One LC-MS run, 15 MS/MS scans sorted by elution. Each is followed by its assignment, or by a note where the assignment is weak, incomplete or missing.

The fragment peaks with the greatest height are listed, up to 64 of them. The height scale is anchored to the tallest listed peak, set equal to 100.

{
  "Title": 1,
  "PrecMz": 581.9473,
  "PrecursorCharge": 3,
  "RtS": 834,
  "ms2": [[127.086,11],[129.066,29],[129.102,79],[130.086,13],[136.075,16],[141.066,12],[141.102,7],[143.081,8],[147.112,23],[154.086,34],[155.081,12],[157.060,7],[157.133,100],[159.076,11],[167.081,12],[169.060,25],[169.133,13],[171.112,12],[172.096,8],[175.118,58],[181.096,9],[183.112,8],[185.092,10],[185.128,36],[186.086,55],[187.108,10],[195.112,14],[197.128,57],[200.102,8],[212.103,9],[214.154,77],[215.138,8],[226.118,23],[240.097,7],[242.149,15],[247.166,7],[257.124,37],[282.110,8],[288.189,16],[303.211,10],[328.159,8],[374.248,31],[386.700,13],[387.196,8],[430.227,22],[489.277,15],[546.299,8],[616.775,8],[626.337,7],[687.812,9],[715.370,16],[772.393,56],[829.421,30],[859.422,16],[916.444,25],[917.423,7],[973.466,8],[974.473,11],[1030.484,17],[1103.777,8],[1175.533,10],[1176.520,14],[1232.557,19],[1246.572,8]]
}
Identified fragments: 175.118 = y1, 303.211 = y2, 374.248 = y3, 489.277 = y4, 715.370 = y6, 772.393 = y7, 386.700 = y7++, 859.422 = y8, 973.466 = y9, 1232.557 = y11, 616.775 = y11++, 687.812 = y13++, 185.128 = b2, 242.149 = b3, 157.133 = a2, 214.154 = a3, 257.124 = internal-GQA, 328.159 = internal-GQAA
Ranked matches: {"ALGQAASD[Carbamidomethyl]NSGPEDAKR": 0.40, "ALGQAASDNSGPE[Carbamidomethyl]DAKR": 0.20, "ALGQAASDNSGPED[Carbamidomethyl]AKR": 0.15}

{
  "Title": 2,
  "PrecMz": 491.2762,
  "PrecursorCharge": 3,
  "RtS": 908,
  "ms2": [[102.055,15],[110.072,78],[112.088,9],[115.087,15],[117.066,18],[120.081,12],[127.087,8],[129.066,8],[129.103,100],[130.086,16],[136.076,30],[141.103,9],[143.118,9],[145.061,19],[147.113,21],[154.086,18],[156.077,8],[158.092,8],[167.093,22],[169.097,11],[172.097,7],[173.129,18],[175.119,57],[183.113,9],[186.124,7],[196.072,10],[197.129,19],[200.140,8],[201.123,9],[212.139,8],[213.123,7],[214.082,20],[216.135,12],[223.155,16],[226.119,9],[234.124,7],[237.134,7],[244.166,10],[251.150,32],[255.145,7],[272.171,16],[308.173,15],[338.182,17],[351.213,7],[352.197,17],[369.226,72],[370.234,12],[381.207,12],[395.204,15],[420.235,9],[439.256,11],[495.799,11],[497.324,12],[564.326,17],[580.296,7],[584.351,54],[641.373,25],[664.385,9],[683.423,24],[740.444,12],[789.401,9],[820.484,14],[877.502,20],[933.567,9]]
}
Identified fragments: 175.119 = y1, 272.171 = y2, 369.226 = y3, 497.324 = y4, 584.351 = y5, 683.423 = y6, 877.502 = y7, 439.256 = y7++, 495.799 = y8++, 564.326 = y9++, 664.385 = y11++, 145.061 = b2, 789.401 = b7, 395.204 = b7++, 158.092 = y1-NH3, 255.145 = y2-NH3, 351.213 = y3-H2O, 352.197 = y3-NH3, 214.082 = b3-H2O, 117.066 = a2, 173.129 = internal-SL-CO, 183.113 = internal-SL-H2O, 201.123 = internal-SL, 216.135 = internal-SK, 223.155 = internal-LH-CO, 251.150 = internal-LH, 308.173 = internal-LH[Carbamidomethyl], 338.182 = internal-SLH, 110.072 = imm(H), 112.088 = imm(R-NH3)
Ranked matches: {"GSSLHLH[Carbamidomethyl]VSKPPR": 0.70, "GSSLH[Carbamidomethyl]LHVSKPPR": 0.05}

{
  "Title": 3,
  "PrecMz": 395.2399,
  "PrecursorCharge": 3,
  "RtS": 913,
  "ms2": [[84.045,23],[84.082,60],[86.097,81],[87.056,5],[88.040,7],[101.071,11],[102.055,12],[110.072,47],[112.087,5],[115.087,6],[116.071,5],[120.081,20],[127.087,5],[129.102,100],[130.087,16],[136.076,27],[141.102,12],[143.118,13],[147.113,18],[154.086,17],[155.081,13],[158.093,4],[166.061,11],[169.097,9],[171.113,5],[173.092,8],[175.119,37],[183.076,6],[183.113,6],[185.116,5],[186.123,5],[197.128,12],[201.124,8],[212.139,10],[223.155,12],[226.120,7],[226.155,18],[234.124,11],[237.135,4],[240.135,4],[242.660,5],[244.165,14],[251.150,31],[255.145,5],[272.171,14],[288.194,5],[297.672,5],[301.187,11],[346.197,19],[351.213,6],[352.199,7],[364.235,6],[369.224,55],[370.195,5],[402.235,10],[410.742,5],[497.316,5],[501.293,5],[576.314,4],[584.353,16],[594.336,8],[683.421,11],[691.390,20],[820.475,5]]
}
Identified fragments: 175.119 = y1, 272.171 = y2, 369.224 = y3, 185.116 = y3++, 497.316 = y4, 584.353 = y5, 683.421 = y6, 820.475 = y7, 410.742 = y7++, 251.150 = b2, 364.235 = b3, 501.293 = b4, 158.093 = y1-NH3, 255.145 = y2-NH3, 351.213 = y3-H2O, 352.199 = y3-NH3, 223.155 = a2, 84.082 = imm(K-NH3), 86.097 = imm(L/I), 110.072 = imm(H), 112.087 = imm(R-NH3)
Ranked matches: {"LHLHVSKPPR": 0.99}

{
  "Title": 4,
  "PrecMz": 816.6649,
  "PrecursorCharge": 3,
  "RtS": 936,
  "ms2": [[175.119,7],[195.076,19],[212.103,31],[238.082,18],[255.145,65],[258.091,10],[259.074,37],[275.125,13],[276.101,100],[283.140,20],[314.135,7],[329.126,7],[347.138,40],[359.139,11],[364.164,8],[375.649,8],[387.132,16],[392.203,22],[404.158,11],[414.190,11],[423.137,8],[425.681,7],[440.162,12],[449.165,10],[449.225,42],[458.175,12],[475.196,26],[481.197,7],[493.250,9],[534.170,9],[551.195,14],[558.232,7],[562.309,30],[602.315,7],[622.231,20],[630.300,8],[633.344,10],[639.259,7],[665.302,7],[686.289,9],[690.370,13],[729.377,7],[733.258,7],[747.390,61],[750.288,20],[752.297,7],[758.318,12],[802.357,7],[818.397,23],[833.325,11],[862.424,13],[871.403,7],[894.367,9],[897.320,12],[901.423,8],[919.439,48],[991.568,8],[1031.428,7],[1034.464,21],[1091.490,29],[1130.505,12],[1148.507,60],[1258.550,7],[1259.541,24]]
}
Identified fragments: 175.119 = y1, 897.320 = y15++, 283.140 = b3, 752.297 = b7-NH3, 255.145 = a3
Ranked matches: {"GQPQDQDDDEDDEEDEAGRQR selected as M+1": 0.30}

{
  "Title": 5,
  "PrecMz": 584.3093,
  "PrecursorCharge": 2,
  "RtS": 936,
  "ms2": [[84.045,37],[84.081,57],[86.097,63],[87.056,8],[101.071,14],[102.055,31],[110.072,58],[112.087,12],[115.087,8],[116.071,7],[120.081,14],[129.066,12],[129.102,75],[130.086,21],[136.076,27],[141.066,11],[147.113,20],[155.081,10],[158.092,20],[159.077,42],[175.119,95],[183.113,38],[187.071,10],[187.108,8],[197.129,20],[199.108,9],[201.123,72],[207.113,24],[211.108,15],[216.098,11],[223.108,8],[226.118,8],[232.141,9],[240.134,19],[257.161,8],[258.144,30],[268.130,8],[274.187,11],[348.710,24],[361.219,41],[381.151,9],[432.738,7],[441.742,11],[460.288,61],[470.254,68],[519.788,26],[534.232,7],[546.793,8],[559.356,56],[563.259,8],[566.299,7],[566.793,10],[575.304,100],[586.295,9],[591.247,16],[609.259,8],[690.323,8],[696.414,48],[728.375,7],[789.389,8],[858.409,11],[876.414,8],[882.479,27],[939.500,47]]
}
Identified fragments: 175.119 = y1, 274.187 = y2, 361.219 = y3, 460.288 = y4, 559.356 = y5, 696.414 = y6, 348.710 = y6++, 882.479 = y7, 441.742 = y7++, 939.500 = y8, 470.254 = y8++, 519.788 = y9++, 609.259 = b5, 158.092 = y1-NH3, 257.161 = y2-NH3, 432.738 = y7-H2O++, 211.108 = b2-H2O, 268.130 = b3-H2O, 591.247 = b5-H2O, 690.323 = b6-H2O, 789.389 = b7-H2O, 876.414 = b8-H2O, 102.055 = a1, 201.123 = a2, 258.144 = a3, 575.304 = precursor-H2O++, 187.108 = internal-VS, 381.151 = internal-GE[Carbamidomethyl]H, 84.045 = imm(E-H2O), 110.072 = imm(H), 112.087 = imm(R-NH3)
Ranked matches: {"EVGE[Carbamidomethyl]HVVSVR": 0.75}

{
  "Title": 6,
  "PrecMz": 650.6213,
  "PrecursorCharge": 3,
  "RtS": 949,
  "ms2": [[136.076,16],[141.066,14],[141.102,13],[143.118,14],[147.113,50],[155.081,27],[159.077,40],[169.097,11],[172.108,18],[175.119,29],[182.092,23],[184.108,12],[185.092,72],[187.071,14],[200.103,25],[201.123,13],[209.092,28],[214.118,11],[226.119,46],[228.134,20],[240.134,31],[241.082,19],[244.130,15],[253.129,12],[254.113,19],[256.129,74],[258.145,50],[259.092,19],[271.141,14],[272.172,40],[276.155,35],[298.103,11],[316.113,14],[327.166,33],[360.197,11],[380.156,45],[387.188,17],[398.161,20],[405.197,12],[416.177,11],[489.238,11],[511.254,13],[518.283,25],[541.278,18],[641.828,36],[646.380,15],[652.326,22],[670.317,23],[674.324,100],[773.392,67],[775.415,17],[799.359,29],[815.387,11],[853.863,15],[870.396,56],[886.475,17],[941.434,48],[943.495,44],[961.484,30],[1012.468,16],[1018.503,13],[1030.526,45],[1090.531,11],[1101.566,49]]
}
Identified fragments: 147.113 = y1, 276.155 = y2, 405.197 = y3, 518.283 = y4, 646.380 = y5, 775.415 = y6, 961.484 = y7, 1018.503 = y8, 853.863 = y14++, 244.130 = b2, 416.177 = b4, 258.145 = y2-H2O, 387.188 = y3-H2O, 226.119 = b2-H2O, 398.161 = b4-H2O, 298.103 = internal-EEG-H2O, 316.113 = internal-EEG
Ranked matches: {"DKGDEEEEGE[Carbamidomethyl]EKLEEK": 0.15, "DKGDEEE[Carbamidomethyl]EGEEKLEEK": 0.15, "DKGDEE[Carbamidomethyl]EEGEEKLEEK": 0.15, "DKGDE[Carbamidomethyl]EEEGEEKLEEK": 0.15}

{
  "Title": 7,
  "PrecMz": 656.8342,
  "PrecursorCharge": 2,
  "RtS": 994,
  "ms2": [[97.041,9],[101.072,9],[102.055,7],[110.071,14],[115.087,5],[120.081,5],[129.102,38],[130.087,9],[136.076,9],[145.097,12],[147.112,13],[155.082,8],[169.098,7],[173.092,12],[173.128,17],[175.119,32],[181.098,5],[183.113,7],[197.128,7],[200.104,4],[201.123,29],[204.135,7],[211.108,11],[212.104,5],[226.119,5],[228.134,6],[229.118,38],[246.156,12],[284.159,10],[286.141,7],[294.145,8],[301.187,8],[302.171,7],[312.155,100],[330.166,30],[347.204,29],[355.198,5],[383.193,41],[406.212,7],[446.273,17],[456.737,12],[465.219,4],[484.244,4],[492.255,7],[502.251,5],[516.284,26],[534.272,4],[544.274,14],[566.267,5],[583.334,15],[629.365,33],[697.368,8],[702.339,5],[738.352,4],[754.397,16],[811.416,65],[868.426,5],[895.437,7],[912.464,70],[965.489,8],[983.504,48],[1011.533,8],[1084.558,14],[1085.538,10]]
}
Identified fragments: 175.119 = y1, 246.156 = y2, 347.204 = y3, 446.273 = y4, 583.334 = y5, 697.368 = y6, 754.397 = y7, 811.416 = y8, 406.212 = y8++, 912.464 = y9, 456.737 = y9++, 983.504 = y10, 492.255 = y10++, 1084.558 = y11, 229.118 = b2, 330.166 = b3, 502.251 = b5, 895.437 = y9-NH3, 965.489 = y10-H2O, 211.108 = b2-H2O, 312.155 = b3-H2O, 383.193 = b4-H2O, 484.244 = b5-H2O, 201.123 = a2, 302.171 = a3, 145.097 = internal-TA-CO, 155.082 = internal-TA-H2O, 173.092 = internal-TA, 110.071 = imm(H)
Ranked matches: {"[Formyl]-SLTATGGNHVTAR": 0.85, "S[Formyl]LTATGGNHVTAR": 0.05}

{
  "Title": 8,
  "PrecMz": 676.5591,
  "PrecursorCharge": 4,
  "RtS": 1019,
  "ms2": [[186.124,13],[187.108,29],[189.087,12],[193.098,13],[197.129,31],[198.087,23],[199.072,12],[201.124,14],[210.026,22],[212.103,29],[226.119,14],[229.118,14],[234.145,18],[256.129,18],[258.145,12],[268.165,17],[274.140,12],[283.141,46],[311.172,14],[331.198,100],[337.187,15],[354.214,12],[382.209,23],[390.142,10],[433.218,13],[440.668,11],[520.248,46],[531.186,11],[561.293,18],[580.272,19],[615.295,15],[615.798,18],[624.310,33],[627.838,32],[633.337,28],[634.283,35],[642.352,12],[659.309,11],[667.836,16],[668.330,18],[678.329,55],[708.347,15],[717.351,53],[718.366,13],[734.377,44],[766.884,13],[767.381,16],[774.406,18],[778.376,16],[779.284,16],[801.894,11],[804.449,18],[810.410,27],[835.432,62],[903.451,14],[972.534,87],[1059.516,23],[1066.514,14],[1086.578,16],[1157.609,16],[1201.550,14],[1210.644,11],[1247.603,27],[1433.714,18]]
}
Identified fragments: no assignments
Ranked matches: unknown

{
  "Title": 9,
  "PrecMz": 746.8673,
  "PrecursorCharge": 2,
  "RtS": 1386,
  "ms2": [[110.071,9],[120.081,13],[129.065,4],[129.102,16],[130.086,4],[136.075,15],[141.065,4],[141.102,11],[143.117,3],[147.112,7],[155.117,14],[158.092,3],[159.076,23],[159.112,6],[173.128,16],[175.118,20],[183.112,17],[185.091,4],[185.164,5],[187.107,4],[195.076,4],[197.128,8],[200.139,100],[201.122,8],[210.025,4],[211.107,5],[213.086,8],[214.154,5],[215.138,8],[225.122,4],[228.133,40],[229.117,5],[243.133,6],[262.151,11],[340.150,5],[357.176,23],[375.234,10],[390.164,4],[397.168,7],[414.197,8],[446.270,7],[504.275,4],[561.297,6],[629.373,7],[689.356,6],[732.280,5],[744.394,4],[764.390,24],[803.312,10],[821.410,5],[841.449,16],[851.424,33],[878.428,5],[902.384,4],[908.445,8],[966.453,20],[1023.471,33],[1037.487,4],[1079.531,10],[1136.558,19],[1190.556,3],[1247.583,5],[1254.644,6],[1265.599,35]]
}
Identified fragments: 175.118 = y1, 262.151 = y2, 375.234 = y3, 504.275 = y4, 764.390 = y6, 851.424 = y7, 1023.471 = y8, 1136.558 = y9, 1265.599 = y10, 228.133 = b2, 357.176 = b3, 158.092 = y1-NH3, 1247.583 = y10-H2O, 211.107 = b2-NH3, 340.150 = b3-NH3, 200.139 = a2, 173.128 = internal-IS-CO, 183.112 = internal-IS-H2O, 185.091 = internal-SP, 201.122 = internal-IS, 215.138 = internal-IE-CO, 225.122 = internal-IE-H2O, 243.133 = internal-IE, 390.164 = internal-PYE, 136.075 = imm(Y)
Ranked matches: {"NIEID[Carbamidomethyl]SPYEISR": 0.60, "NIEIDSPYE[Carbamidomethyl]ISR": 0.05}

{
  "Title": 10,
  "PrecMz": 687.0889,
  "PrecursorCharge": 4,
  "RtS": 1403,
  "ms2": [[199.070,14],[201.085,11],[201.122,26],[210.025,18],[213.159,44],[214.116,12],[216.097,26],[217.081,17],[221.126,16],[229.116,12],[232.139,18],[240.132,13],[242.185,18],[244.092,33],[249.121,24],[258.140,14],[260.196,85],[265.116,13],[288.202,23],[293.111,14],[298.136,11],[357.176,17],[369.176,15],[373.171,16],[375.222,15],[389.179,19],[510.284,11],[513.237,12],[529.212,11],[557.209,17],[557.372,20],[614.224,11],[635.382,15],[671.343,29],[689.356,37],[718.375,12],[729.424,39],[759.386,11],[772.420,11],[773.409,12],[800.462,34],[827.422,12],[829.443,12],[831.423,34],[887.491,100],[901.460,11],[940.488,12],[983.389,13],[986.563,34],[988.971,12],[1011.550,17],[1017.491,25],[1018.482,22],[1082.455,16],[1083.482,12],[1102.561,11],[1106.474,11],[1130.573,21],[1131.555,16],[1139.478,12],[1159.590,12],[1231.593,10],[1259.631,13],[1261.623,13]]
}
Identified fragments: 260.196 = y2, 375.222 = y3, 635.382 = y5, 829.443 = y6, 1159.590 = y9, 988.971 = y18++, 213.159 = b2, 242.185 = y2-H2O, 940.488 = y7-NH3, 1131.555 = b13-CH4SO
Ranked matches: {"LVSGM[Oxidation]QHPGSAGGVYETTQH[Carbamidomethyl]FIDIK": 0.35}

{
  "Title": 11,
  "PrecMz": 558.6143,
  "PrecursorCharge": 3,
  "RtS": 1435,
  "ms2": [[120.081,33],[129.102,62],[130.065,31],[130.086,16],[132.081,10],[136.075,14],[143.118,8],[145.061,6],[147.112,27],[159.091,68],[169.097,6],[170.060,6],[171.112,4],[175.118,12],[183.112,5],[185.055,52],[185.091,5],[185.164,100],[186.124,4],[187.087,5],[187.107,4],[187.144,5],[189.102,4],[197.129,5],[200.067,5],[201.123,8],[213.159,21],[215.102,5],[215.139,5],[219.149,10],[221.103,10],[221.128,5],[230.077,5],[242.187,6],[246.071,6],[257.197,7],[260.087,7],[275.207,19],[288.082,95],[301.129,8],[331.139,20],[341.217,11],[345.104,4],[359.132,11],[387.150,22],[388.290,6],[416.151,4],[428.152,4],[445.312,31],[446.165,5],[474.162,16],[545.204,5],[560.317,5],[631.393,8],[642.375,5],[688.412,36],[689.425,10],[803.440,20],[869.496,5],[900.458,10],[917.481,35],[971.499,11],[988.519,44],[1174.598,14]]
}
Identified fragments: 147.112 = y1, 275.207 = y2, 388.290 = y3, 445.312 = y4, 631.393 = y5, 688.412 = y6, 803.440 = y7, 917.481 = y8, 988.519 = y9, 1174.598 = y10, 213.159 = b2, 129.102 = y1-H2O, 130.086 = y1-NH3, 257.197 = y2-H2O, 900.458 = y8-NH3, 971.499 = y9-NH3, 185.164 = a2, 143.118 = internal-GL-CO, 171.112 = internal-GL, 187.107 = internal-VD-CO, 215.102 = internal-VD, 230.077 = internal-ND, 242.187 = internal-LK, 260.087 = internal-DD[Carbamidomethyl]-CO, 288.082 = internal-DD[Carbamidomethyl], 301.129 = internal-GWG, 331.139 = internal-D[Carbamidomethyl]W-CO, 359.132 = internal-D[Carbamidomethyl]W, 387.150 = internal-VDD[Carbamidomethyl], 474.162 = internal-DD[Carbamidomethyl]W, 159.091 = imm(W)
Ranked matches: {"IVDD[Carbamidomethyl]WANDGWGLKK": 0.30, "IVD[Carbamidomethyl]DWANDGWGLKK": 0.30, "[Carbamidomethyl]-IVDDWANDGWGLKK": 0.10}

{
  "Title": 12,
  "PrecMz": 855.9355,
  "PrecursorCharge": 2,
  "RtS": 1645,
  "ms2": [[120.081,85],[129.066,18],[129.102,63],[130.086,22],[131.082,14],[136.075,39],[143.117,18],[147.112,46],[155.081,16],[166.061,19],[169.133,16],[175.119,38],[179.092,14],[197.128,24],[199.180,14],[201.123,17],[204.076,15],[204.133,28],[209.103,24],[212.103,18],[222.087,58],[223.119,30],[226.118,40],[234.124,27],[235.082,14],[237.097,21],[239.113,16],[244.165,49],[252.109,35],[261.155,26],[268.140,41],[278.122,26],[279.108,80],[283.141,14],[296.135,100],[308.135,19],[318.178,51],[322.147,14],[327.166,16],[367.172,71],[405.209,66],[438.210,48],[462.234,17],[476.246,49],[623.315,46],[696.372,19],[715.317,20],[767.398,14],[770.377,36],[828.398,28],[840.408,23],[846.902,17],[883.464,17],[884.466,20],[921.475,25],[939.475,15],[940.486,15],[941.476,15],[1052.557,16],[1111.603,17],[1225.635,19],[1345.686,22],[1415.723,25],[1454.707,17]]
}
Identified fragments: 147.112 = y1, 204.133 = y2, 261.155 = y3, 318.178 = y4, 405.209 = y5, 476.246 = y6, 623.315 = y7, 770.377 = y8, 883.464 = y9, 1415.723 = y14, 296.135 = b2, 367.172 = b3, 438.210 = b4, 715.317 = b6, 828.398 = b7, 941.476 = b8, 129.102 = y1-H2O, 130.086 = y1-NH3, 278.122 = b2-H2O, 462.234 = b8-H2O++, 268.140 = a2, 120.081 = imm(F), 136.075 = imm(Y)
Ranked matches: {"TH[Carbamidomethyl]AAYNLLFFASGGGK": 0.50, "[Carbamidomethyl]-THAAYNLLFFASGGGK": 0.25}

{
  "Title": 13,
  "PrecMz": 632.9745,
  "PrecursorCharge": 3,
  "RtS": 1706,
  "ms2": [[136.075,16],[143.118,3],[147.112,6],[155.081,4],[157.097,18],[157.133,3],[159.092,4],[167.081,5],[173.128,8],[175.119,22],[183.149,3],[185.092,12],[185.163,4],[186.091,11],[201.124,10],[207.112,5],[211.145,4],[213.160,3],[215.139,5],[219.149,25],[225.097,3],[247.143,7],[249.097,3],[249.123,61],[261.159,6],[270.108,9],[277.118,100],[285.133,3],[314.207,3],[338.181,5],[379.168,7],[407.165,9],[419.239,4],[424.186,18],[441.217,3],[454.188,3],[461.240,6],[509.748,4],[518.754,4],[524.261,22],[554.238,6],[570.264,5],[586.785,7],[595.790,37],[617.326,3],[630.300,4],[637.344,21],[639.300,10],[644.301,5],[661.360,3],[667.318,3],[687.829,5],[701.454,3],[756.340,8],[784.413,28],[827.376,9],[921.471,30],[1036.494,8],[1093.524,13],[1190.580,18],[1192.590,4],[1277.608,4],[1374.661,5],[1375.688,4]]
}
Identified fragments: 175.119 = y1, 338.181 = y2, 524.261 = y3, 637.344 = y4, 784.413 = y5, 921.471 = y6, 461.240 = y6++, 1036.494 = y7, 518.754 = y7++, 1093.524 = y8, 1190.580 = y9, 595.790 = y9++, 1277.608 = y10, 639.300 = y10++, 1374.661 = y11, 687.829 = y11++, 277.118 = b2, 424.186 = b3, 630.300 = y10-H2O++, 249.123 = a2, 155.081 = internal-PG, 157.097 = internal-PS-CO, 167.081 = internal-PS-H2O, 185.092 = internal-PS, 219.149 = internal-FV-CO, 247.143 = internal-FV, 261.159 = internal-FI, 270.108 = internal-PGN[Deamidated], 285.133 = internal-HF, 407.165 = internal-PGN[Deamidated]H, 554.238 = internal-PGN[Deamidated]HF, 667.318 = internal-PGN[Deamidated]HFI, 136.075 = imm(Y), 159.092 = imm(W)
Ranked matches: {"FEFVPSPGN[Deamidated]HFIWYR": 0.99}

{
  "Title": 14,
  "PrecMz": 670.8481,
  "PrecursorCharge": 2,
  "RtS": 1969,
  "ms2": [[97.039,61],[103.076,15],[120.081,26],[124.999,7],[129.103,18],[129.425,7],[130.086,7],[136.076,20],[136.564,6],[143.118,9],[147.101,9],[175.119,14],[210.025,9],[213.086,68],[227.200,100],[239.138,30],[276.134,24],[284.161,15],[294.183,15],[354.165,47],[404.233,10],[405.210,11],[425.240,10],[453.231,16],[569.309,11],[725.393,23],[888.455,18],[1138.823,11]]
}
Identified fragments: 294.183 = y2, 569.309 = y4, 725.393 = y6, 888.455 = y7, 239.138 = b2, 354.165 = b3, 453.231 = b4, 129.103 = y1-H2O, 130.086 = y1-NH3, 405.210 = y3-NH3, 425.240 = a4, 120.081 = imm(F), 136.076 = imm(Y)
Ranked matches: {"[Formyl]-LPDVYGVFQFK": 0.90}

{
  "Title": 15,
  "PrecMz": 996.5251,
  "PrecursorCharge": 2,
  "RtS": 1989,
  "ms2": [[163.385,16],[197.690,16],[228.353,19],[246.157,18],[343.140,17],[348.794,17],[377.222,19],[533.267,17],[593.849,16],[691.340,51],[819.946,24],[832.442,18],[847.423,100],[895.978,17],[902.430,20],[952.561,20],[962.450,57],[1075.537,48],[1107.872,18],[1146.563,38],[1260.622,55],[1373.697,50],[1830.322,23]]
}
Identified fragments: 246.157 = y2, 533.267 = y4, 691.340 = y6, 847.423 = y8, 962.450 = y9, 1075.537 = y10, 1146.563 = y11, 1260.622 = y12, 1373.697 = y13
Ranked matches: {"LTFSGLLNALDGVASTE[Carbamidomethyl]AR": 0.70}

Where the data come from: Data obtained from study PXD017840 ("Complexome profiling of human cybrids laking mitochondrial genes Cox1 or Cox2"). Origin (species): Homo sapiens. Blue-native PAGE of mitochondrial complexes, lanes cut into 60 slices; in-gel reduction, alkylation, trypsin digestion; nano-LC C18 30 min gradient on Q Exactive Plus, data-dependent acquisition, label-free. Conditions of this sample: run type: fraction series; strain: 143B osteosarcoma-derived cybrid; genotype: lacking mitochondrial MT-CO1 (Cox1); extract: blue-native gel slice, in-gel tryptic digest; fraction: 30. For digestion, trypsin was used. Ion dissociation was performed by HCD.